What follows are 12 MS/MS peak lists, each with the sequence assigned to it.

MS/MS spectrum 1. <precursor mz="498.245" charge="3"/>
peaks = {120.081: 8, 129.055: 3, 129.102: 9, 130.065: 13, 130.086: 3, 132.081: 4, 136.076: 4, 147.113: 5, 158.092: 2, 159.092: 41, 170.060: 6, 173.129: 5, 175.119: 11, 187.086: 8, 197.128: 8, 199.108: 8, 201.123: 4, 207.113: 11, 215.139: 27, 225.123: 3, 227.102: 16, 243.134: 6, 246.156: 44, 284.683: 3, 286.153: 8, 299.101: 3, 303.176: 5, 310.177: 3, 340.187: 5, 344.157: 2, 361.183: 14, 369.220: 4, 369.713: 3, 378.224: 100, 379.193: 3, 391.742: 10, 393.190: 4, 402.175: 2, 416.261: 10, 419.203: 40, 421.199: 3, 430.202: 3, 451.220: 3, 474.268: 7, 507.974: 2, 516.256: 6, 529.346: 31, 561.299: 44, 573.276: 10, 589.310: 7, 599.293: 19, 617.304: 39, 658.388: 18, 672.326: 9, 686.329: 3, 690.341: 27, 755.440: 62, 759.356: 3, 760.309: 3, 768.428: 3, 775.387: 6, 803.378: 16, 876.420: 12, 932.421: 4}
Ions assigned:
| m/z | ion |
|---|---|
| 175.119 | y1 +R |
| 246.156 | y2 +A |
| 361.183 | y3 +D |
| 474.268 | y4 +L |
| 561.299 | y5 +S |
| 690.341 | y6 +E |
| 876.420 | y7 +W |
| 419.203 | b3 +RFD |
| 516.256 | b4 +P |
| 617.304 | b5 +T |
| 803.378 | b6 +W |
| 932.421 | b7 +E |
| 158.092 | y1-17 |
| 344.157 | y3-17 |
| 672.326 | y6-18 |
| 430.202 | y7-17(2+) |
| 402.175 | b3-17 |
| 599.293 | b5-18 |
| 393.190 | b6-18(2+) |
| 589.310 | a5 |
| 775.387 | a6 |
| 173.129 | int. SL-28 |
| 199.108 | int. PT |
| 201.123 | int. SL |
| 120.081 | imm(F) |
| 159.092 | imm(W) |
Top hit: RFDPTWESLDAR, firm
Calculated monoisotopic mass: 1491.7106 Da

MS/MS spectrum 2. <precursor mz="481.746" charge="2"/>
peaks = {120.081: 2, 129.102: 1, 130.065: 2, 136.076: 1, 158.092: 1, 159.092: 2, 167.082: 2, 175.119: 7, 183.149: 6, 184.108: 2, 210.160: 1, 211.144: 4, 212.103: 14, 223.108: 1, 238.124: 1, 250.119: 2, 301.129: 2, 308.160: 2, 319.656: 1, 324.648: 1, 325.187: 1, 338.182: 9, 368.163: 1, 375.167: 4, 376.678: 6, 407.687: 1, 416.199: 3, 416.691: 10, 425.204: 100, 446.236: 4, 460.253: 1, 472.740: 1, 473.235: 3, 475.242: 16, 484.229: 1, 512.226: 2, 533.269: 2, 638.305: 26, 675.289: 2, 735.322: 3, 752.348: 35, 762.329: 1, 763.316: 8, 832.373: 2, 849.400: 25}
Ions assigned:
| m/z | ion |
|---|---|
| 175.119 | y1 +R |
| 338.182 | y2 +Y |
| 475.242 | y3 +H |
| 638.305 | y4 +Y |
| 319.656 | y4(2+) |
| 752.348 | y5 +N |
| 376.678 | y5(2+) |
| 849.400 | y6 +P |
| 425.204 | y6(2+) |
| 211.144 | b2 +IP |
| 325.187 | b3 +N |
| 158.092 | y1-17 |
| 735.322 | y5-17 |
| 368.163 | y5-17(2+) |
| 832.373 | y6-17 |
| 416.691 | y6-17(2+) |
| 308.160 | b3-17 |
| 183.149 | a2 |
| 472.740 | parent-18(2+) |
| 473.235 | parent-17(2+) |
| 184.108 | int. PN-28 |
| 212.103 | int. PN |
| 301.129 | int. YH |
| 375.167 | int. PNY |
| 512.226 | int. PNYH |
| 675.289 | int. PNYHY |
| 136.076 | imm(Y) |
Top hit: IPNYHYR, firm
Calculated monoisotopic mass: 961.4770 Da

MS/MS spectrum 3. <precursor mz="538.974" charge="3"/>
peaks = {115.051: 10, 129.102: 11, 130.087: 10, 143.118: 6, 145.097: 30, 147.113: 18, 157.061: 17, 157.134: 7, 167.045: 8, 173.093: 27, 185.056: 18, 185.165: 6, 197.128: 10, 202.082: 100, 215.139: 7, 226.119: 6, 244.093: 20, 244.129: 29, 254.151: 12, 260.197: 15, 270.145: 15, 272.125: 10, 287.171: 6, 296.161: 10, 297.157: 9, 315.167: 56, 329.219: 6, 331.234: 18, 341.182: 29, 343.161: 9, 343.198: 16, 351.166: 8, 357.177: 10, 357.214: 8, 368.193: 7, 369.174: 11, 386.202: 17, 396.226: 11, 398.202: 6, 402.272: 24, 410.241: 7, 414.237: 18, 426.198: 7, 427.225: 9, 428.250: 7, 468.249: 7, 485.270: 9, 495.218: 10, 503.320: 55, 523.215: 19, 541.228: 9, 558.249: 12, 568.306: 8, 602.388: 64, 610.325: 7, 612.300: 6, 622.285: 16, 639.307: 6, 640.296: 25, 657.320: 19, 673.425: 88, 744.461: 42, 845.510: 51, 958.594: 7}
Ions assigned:
| m/z | ion |
|---|---|
| 147.113 | y1 +K |
| 260.197 | y2 +I |
| 331.234 | y3 +A |
| 402.272 | y4 +A |
| 503.320 | y5 +T |
| 602.388 | y6 +V |
| 673.425 | y7 +A |
| 744.461 | y8 +A |
| 845.510 | y9 +T |
| 958.594 | y10 +I |
| 202.082 | b2 +SN |
| 315.167 | b3 +L |
| 386.202 | b4 +A |
| 558.249 | b6 +GD |
| 657.320 | b7 +V |
| 129.102 | y1-18 |
| 130.087 | y1-17 |
| 185.056 | b2-17 |
| 297.157 | b3-18 |
| 368.193 | b4-18 |
| 369.174 | b4-17 |
| 426.198 | b5-17 |
| 541.228 | b6-17 |
| 639.307 | b7-18 |
| 640.296 | b7-17 |
| 287.171 | a3 |
| 145.097 | int. TA-28 |
| 173.093 | int. TA |
| 197.128 | int. IT-18 |
| 215.139 | int. IT |
| 226.119 | int. TAA-18 |
| 244.093 | int. AGD |
| 244.129 | int. TAA |
| 272.125 | int. GDV |
| 343.161 | int. AGDV |
| 343.198 | int. TAAV |
| 357.177 | int. LAGD |
| 357.214 | int. ITAA |
Top hit: SNLAGDVITAAVTAAIK, firm
Calculated monoisotopic mass: 1613.8988 Da

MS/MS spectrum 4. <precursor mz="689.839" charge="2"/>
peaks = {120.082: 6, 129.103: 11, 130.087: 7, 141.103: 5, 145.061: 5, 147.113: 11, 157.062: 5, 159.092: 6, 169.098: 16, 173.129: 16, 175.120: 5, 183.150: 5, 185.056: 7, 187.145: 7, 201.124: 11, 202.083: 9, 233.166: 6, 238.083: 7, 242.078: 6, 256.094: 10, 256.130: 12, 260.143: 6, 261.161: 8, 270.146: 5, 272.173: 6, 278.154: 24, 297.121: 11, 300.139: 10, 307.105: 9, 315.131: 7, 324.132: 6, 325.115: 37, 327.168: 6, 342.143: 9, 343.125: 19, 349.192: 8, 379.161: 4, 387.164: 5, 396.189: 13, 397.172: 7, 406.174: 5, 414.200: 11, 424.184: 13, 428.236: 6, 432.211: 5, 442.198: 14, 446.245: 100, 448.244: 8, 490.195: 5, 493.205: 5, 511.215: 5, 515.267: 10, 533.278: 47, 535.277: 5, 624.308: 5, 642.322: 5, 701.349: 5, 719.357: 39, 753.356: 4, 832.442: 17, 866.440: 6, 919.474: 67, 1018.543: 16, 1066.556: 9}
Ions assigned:
| m/z | ion |
|---|---|
| 147.113 | y1 +K |
| 278.154 | y2 +M |
| 349.192 | y3 +A |
| 446.245 | y4 +P |
| 533.278 | y5 +S |
| 719.357 | y6 +W |
| 832.442 | y7 +L |
| 919.474 | y8 +S |
| 1018.543 | y9 +V |
| 129.103 | y1-18 |
| 130.087 | y1-17 |
| 260.143 | y2-18 |
| 428.236 | y4-18 |
| 515.267 | y5-18 |
| 701.349 | y6-18 |
| 185.056 | b2-18 |
| 242.078 | b3-18 |
| 343.125 | b4-18 |
| 442.198 | b5-18 |
| 141.103 | int. PA-28 |
| 169.098 | int. PA |
| 173.129 | int. TV-28 |
| 201.124 | int. TV |
| 256.130 | int. SPA |
| 300.139 | int. PAM |
| 159.092 | imm(W) |
Top hit: SN[Deamidated]GTVSLWSPAMK, firm
Calculated monoisotopic mass: 1377.6599 Da

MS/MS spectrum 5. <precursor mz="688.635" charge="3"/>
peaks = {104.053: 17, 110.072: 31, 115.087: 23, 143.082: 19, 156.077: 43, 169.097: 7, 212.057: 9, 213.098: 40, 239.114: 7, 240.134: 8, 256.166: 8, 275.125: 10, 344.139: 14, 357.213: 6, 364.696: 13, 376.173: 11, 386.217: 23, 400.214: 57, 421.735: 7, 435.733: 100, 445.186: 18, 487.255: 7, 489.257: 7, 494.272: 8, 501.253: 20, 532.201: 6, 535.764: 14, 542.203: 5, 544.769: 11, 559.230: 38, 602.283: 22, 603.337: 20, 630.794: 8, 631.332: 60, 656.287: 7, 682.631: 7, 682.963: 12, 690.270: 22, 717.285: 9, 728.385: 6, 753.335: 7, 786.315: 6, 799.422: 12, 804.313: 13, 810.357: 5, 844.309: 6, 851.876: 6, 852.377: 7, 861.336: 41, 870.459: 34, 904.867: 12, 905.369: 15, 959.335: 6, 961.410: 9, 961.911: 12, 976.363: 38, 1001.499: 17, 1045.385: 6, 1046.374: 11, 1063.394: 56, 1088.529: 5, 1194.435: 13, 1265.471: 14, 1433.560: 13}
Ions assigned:
| m/z | ion |
|---|---|
| 156.077 | y1 +H |
| 213.098 | y2 +G |
| 344.139 | y3 +M |
| 445.186 | y4 +T |
| 559.230 | y5 +N |
| 690.270 | y6 +M |
| 804.313 | y7 +N |
| 861.336 | y8 +G |
| 976.363 | y9 +N[Deamidated] |
| 1063.394 | y10 +S |
| 532.201 | y10(2+) |
| 1194.435 | y11 +M |
| 1265.471 | y12 +A |
| 1433.560 | y14 +PA |
| 717.285 | y14(2+) |
| 904.867 | y17(2+) +THH |
| 961.410 | y18(2+) +L |
| 143.082 | b2 +AA |
| 256.166 | b3 +L |
| 357.213 | b4 +T |
| 494.272 | b5 +H |
| 631.332 | b6 +H |
| 728.385 | b7 +P |
| 364.696 | b7(2+) |
| 799.422 | b8 +A |
| 400.214 | b8(2+) |
| 870.459 | b9 +A |
| 435.733 | b9(2+) |
| 1001.499 | b10 +M |
| 501.253 | b10(2+) |
| 1088.529 | b11 +S |
| 544.769 | b11(2+) |
| 602.283 | b12(2+) +N[Deamidated] |
| 630.794 | b13(2+) +G |
| 753.335 | b15(2+) +NM |
| 810.357 | b16(2+) +N |
| 542.203 | y5-17 |
| 844.309 | y8-17 |
| 959.335 | y9-17 |
| 1045.385 | y10-18 |
| 1046.374 | y10-17 |
| 535.764 | b11-18(2+) |
| 851.876 | b17-18(2+) |
| 115.087 | a2 |
| 603.337 | a6 |
| 682.631 | parent-18(3+) |
| 682.963 | parent-17(3+) |
| 169.097 | int. PA |
| 239.114 | int. TH |
| 240.134 | int. PAA |
| 275.125 | int. HH |
| 376.173 | int. THH |
| 489.257 | int. LTHH |
| 104.053 | imm(M) |
| 110.072 | imm(H) |
| 852.377 | b17-18(2+) 13C |
| 905.369 | y17(2+) 13C |
| 961.911 | y18(2+) 13C |
Top hit: AALTHHPAAMSN[Deamidated]GNMNTMGH, firm
Calculated monoisotopic mass: 2062.8771 Da

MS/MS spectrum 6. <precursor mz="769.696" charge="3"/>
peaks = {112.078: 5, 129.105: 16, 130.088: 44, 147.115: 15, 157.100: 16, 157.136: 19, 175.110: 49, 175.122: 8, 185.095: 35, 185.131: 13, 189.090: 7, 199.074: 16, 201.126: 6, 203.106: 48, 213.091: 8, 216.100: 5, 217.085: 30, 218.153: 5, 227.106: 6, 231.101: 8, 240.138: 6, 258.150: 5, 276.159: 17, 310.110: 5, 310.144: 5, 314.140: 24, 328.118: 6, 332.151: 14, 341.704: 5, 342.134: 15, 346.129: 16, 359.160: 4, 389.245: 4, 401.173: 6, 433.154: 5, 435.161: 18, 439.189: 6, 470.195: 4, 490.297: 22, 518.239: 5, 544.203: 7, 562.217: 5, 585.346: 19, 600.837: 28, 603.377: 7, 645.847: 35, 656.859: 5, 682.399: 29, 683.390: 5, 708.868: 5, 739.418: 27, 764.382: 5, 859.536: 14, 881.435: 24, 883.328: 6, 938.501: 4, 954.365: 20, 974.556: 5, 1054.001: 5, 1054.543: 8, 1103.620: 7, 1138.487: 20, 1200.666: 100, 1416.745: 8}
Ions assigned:
| m/z | ion |
|---|---|
| 147.115 | y1 +K |
| 276.159 | y2 +E |
| 389.245 | y3 +L |
| 490.297 | y4 +T |
| 603.377 | y5 +L |
| 859.536 | y7 +QK |
| 974.556 | y8 +D |
| 1103.620 | y9 +E |
| 1200.666 | y10 +P |
| 600.837 | y10(2+) |
| 1416.745 | y12 +SE |
| 708.868 | y12(2+) |
| 881.435 | y15(2+) +SEE |
| 129.105 | y1-18 |
| 130.088 | y1-17 |
| 258.150 | y2-18 |
| 764.382 | y13-18(2+) |
| 314.140 | int. SEP |
| 328.118 | int. SEE-18 |
| 342.134 | int. PED |
| 346.129 | int. SEE |
| 470.195 | int. PEDQ |
Top hit: [Acetyl]-TEC[Carbamidomethyl]ISEESEPEDQKLTLEK, firm
Calculated monoisotopic mass: 2306.0472 Da

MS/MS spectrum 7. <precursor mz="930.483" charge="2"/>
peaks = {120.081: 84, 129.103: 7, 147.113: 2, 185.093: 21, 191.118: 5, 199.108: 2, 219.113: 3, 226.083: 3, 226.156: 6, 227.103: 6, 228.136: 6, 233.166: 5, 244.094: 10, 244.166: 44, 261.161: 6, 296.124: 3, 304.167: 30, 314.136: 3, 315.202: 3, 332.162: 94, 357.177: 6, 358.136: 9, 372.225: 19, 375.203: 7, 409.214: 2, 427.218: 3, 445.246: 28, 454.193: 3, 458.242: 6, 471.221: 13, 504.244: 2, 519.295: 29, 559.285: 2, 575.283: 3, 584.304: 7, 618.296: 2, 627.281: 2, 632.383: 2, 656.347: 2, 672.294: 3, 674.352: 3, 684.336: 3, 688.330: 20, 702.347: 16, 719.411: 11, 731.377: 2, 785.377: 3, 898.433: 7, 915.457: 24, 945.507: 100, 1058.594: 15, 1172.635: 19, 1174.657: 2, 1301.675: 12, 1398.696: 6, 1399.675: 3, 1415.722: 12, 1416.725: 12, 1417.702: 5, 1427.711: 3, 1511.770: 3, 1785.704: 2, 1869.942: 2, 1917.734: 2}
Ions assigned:
| m/z | ion |
|---|---|
| 147.113 | y1 +K |
| 244.166 | y2 +P |
| 315.202 | y3 +A |
| 372.225 | y4 +G |
| 519.295 | y5 +F |
| 632.383 | y6 +I |
| 719.411 | y7 +S |
| 945.507 | y9 +PE |
| 1058.594 | y10 +L |
| 1172.635 | y11 +N |
| 1301.675 | y12 +E |
| 1415.722 | y13 +N |
| 185.093 | b2 +[Acetyl]-AA |
| 332.162 | b3 +F |
| 445.246 | b4 +L |
| 559.285 | b5 +N |
| 688.330 | b6 +E |
| 915.457 | b8 +NL |
| 129.103 | y1-18 |
| 226.156 | y2-18 |
| 1398.696 | y13-17 |
| 1511.770 | y14-17 |
| 898.433 | b8-17 |
| 304.167 | a3 |
| 191.118 | int. AF-28 |
| 199.108 | int. PE-28 |
| 219.113 | int. AF |
| 226.083 | int. NE-18 |
| 227.103 | int. PE |
| 228.136 | int. LN |
| 233.166 | int. FL-28 |
| 244.094 | int. NE |
| 261.161 | int. FL |
| 296.124 | int. PES-18 |
| 314.136 | int. PES |
| 357.177 | int. LNE |
| 358.136 | int. NEN |
| 375.203 | int. FLN |
| 427.218 | int. LPES |
| 471.221 | int. LNEN |
| 504.244 | int. FLNE |
| 120.081 | imm(F) |
| 1416.725 | y13 13C |
Top hit: [Acetyl]-AAFLNENLPESIFGAPK, firm
Calculated monoisotopic mass: 1858.9465 Da

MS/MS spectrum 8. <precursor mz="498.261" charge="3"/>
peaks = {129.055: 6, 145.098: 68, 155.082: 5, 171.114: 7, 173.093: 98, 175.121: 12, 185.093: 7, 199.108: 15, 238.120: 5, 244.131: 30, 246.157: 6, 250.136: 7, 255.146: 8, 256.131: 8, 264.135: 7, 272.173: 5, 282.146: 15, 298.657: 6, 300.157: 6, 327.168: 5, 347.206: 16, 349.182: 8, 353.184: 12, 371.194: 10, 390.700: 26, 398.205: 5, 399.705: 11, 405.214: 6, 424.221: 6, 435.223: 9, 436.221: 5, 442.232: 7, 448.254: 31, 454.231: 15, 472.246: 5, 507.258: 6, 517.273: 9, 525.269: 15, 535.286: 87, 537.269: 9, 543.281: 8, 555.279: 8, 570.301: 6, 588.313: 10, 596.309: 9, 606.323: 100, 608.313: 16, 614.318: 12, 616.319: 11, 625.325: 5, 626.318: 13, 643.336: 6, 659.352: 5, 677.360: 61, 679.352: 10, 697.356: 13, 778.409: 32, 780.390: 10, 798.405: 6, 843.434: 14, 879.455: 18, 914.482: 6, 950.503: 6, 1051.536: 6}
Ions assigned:
| m/z | ion |
|---|---|
| 175.121 | y1 +R |
| 246.157 | y2 +A |
| 347.206 | y3 +T |
| 448.254 | y4 +T |
| 535.286 | y5 +S |
| 606.323 | y6 +A |
| 677.360 | y7 +A |
| 778.409 | y8 +T |
| 879.455 | y9 +T |
| 950.503 | y10 +A |
| 1051.536 | y11 +T |
| 625.325 | y13(2+) +PT |
| 173.093 | b2 +TA |
| 244.131 | b3 +A |
| 442.232 | b5 +PT |
| 543.281 | b6 +T |
| 614.318 | b7 +A |
| 517.273 | y5-18 |
| 588.313 | y6-18 |
| 659.352 | y7-18 |
| 616.319 | y13-18(2+) |
| 155.082 | b2-18 |
| 424.221 | b5-18 |
| 525.269 | b6-18 |
| 596.309 | b7-18 |
| 697.356 | b8-18 |
| 798.405 | b9-18 |
| 145.098 | a2 |
| 171.114 | int. PT-28 |
| 199.108 | int. PT |
| 282.146 | int. PTT-18 |
| 300.157 | int. PTT |
| 371.194 | int. APTT |
| 472.246 | int. PTTAT |
Top hit: TAAPTTATTAASTTAR, firm
Calculated monoisotopic mass: 1491.7529 Da

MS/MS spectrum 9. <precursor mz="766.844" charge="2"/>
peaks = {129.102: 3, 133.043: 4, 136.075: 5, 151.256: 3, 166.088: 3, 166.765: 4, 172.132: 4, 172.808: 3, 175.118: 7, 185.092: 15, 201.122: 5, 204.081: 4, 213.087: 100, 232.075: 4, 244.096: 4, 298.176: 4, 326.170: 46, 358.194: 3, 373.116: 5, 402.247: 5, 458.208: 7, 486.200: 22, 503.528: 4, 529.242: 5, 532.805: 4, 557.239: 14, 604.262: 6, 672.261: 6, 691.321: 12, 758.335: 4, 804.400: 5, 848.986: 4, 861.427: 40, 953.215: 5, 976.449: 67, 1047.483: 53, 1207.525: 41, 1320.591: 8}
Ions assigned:
| m/z | ion |
|---|---|
| 175.118 | y1 +R |
| 402.247 | y3 +NL |
| 691.321 | y5 +C[Carbamidomethyl]E |
| 804.400 | y6 +I |
| 861.427 | y7 +G |
| 976.449 | y8 +N[Deamidated] |
| 1047.483 | y9 +A |
| 1207.525 | y10 +C[Carbamidomethyl] |
| 604.262 | y10(2+) |
| 1320.591 | y11 +I |
| 213.087 | b2 +PD |
| 326.170 | b3 +I |
| 486.200 | b4 +C[Carbamidomethyl] |
| 557.239 | b5 +A |
| 672.261 | b6 +N[Deamidated] |
| 185.092 | a2 |
| 298.176 | a3 |
| 458.208 | a4 |
| 529.242 | a5 |
| 758.335 | parent-17(2+) |
| 204.081 | int. C[Carbamidomethyl]A-28 |
| 232.075 | int. C[Carbamidomethyl]A |
| 133.043 | imm(C(cam)) |
Top hit: PDIC[Carbamidomethyl]AN[Deamidated]GIC[Carbamidomethyl]ENLR, firm
Calculated monoisotopic mass: 1531.6759 Da

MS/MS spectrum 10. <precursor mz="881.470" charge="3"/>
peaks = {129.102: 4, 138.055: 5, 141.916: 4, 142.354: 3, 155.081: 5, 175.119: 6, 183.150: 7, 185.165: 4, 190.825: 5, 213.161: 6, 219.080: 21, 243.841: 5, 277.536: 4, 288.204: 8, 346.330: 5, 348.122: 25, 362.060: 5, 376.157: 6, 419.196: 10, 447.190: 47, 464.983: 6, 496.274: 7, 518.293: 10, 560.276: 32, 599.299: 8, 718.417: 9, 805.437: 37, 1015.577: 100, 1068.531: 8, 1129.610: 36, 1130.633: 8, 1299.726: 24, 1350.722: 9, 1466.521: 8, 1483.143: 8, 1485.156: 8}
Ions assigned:
| m/z | ion |
|---|---|
| 175.119 | y1 +R |
| 288.204 | y2 +L |
| 518.293 | y4 +TE |
| 805.437 | y7 +STV |
| 1015.577 | y9 +PI |
| 1299.726 | y12 +GLN |
| 219.080 | b2 +AM[Oxidation] |
| 348.122 | b3 +E |
| 447.190 | b4 +V |
| 560.276 | b5 +I |
| 155.081 | b2-64 |
| 496.274 | b5-64 |
| 419.196 | a4 |
| 185.165 | int. VI-28 |
| 213.161 | int. VI |
| 599.299 | int. PSTLAE |
Top hit: AM[Oxidation]EVIPSTLAENAGLNPISTVTELR, good
Calculated monoisotopic mass: 2641.3633 Da

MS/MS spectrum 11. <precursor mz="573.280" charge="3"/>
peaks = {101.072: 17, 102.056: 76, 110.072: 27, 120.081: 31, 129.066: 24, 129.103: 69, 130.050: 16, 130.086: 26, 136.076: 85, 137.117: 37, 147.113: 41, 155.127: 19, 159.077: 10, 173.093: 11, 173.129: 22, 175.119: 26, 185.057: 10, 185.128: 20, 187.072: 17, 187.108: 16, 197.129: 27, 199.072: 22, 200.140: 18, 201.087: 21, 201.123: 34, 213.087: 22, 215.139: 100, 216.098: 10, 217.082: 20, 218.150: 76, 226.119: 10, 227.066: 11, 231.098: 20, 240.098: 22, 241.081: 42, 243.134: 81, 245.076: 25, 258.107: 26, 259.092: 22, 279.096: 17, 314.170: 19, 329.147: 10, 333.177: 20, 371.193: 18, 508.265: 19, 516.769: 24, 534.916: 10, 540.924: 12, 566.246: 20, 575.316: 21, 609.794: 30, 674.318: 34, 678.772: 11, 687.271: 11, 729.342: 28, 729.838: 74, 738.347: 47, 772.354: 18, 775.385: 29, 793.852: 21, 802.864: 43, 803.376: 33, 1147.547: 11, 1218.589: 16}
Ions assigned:
| m/z | ion |
|---|---|
| 147.113 | y1 +K |
| 218.150 | y2 +A |
| 333.177 | y3 +D |
| 775.385 | y7 |
| 516.769 | y9(2+) +EK |
| 1147.547 | y10 +N[Deamidated] |
| 1218.589 | y11 +A |
| 609.794 | y11(2+) |
| 674.318 | y12(2+) +E |
| 738.347 | y13(2+) +Q |
| 802.864 | y14(2+) +E |
| 243.134 | b2 +IE |
| 371.193 | b3 +Q |
| 129.103 | y1-18 |
| 130.086 | y1-17 |
| 200.140 | y2-18 |
| 201.123 | y2-17 |
| 729.342 | y13-18(2+) |
| 729.838 | y13-17(2+) |
| 215.139 | a2 |
| 159.077 | int. AN[Deamidated]-28 |
| 173.093 | int. EA-28 |
| 187.072 | int. AN[Deamidated] |
| 201.087 | int. EA |
| 217.082 | int. N[Deamidated]E-28 |
| 227.066 | int. N[Deamidated]E-18 |
| 231.098 | int. EE-28 |
| 240.098 | int. EQ-18 |
| 241.081 | int. EE-18 |
| 245.076 | int. N[Deamidated]E |
| 258.107 | int. EQ |
| 259.092 | int. EE |
| 329.147 | int. QEA |
| 101.072 | imm(Q) |
| 102.056 | imm(E) |
Top hit: IEQEAN[Deamidated]EKAEEIDAK, firm
Calculated monoisotopic mass: 1716.8054 Da

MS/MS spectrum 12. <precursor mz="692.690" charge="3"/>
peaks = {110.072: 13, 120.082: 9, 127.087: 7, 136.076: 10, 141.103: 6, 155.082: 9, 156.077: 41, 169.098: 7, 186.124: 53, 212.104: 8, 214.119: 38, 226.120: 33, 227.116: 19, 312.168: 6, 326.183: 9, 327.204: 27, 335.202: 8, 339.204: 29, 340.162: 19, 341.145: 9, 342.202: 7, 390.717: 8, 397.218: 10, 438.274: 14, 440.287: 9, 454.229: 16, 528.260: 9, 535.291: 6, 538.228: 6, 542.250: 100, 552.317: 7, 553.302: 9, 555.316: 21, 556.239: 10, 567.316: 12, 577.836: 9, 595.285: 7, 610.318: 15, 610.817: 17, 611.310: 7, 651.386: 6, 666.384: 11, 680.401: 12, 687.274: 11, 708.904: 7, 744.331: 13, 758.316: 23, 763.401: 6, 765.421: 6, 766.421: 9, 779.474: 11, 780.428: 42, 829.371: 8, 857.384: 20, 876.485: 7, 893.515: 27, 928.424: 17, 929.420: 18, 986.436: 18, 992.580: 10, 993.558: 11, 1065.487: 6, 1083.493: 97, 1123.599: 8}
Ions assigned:
| m/z | ion |
|---|---|
| 156.077 | y1 +H |
| 227.116 | y2 +A |
| 326.183 | y3 +V |
| 397.218 | y4 +A |
| 528.260 | y5 +M |
| 744.331 | y7 +SE |
| 929.420 | y10 +GGA |
| 986.436 | y11 +G |
| 1083.493 | y12 +P |
| 542.250 | y12(2+) |
| 214.119 | b2 +NV |
| 327.204 | b3 +L |
| 440.287 | b4 +L |
| 555.316 | b5 +D |
| 780.428 | b7 +PQ |
| 893.515 | b8 +L |
| 992.580 | b9 +V |
| 1065.487 | y12-18 |
| 763.401 | b7-17 |
| 876.485 | b8-17 |
| 186.124 | a2 |
| 127.087 | int. PG-28 |
| 155.082 | int. PG |
| 212.104 | int. PGG |
| 226.120 | int. PQ |
| 339.204 | int. PQL |
| 340.162 | int. PGGGA |
| 341.145 | int. DPQ |
| 342.202 | int. LLD |
| 438.274 | int. PQLV |
| 454.229 | int. LDPQ |
| 110.072 | imm(H) |
Top hit: NVLLDPQLVPGGGASEMAVAH isolated at M+1, good
Calculated monoisotopic mass: 2074.0517 Da

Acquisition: Organism: Homo sapiens. Fragmentation method: HCD.